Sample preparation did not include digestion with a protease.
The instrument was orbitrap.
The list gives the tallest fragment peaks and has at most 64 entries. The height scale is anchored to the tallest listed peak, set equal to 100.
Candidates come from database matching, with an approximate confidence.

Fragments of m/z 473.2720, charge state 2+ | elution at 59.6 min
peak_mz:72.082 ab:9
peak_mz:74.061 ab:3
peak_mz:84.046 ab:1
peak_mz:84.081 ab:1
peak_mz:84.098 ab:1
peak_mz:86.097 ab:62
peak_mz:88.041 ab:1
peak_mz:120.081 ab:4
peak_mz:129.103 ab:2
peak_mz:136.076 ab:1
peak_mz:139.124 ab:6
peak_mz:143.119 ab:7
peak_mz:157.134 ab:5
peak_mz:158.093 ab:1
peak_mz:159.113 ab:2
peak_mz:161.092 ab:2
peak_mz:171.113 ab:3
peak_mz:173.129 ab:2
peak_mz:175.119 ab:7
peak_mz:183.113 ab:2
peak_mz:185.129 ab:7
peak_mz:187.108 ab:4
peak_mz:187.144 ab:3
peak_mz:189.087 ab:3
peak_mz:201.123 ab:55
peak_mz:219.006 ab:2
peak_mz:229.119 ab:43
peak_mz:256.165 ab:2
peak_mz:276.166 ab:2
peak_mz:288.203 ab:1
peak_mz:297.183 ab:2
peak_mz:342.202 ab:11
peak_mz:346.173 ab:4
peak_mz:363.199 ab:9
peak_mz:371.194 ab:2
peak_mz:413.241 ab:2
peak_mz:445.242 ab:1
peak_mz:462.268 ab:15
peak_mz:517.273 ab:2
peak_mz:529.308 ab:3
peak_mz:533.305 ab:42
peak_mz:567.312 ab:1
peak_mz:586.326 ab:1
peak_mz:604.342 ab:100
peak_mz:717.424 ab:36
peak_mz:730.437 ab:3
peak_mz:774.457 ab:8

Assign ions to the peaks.
- y1 +R, 175.12
- y2 +T, 276.17
- y3 +S, 363.20
- y4 +V, 462.27
- y5 +A, 533.31
- y6 +A, 604.34
- y7 +I, 717.42
- b2 +DL, 229.12
- b3 +I, 342.20
- b4 +A, 413.24
- y1-NH3, 158.09
- y3-NH3, 346.17
- y4-NH3, 445.24
- y6-H2O, 586.33
- a1, 88.04
- a2, 201.12
- internal AV-CO, 143.12
- internal IA-CO, 157.13
- internal VS-CO, 159.11
- internal ST-CO, 161.09
- internal AV, 171.11
- internal IA, 185.13
- internal VS, 187.11
- internal ST, 189.09
- internal IAA, 256.17
- imm V, 72.08
- imm T, 74.06
- imm L/I, 86.10

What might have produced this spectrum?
{"DLIAAVSTR": "secure, 99%"}

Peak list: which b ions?
b2, b3 and b4.

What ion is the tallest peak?
It is y6 at m/z 604.342: the last 6 residues (AAVSTR), charge 1+.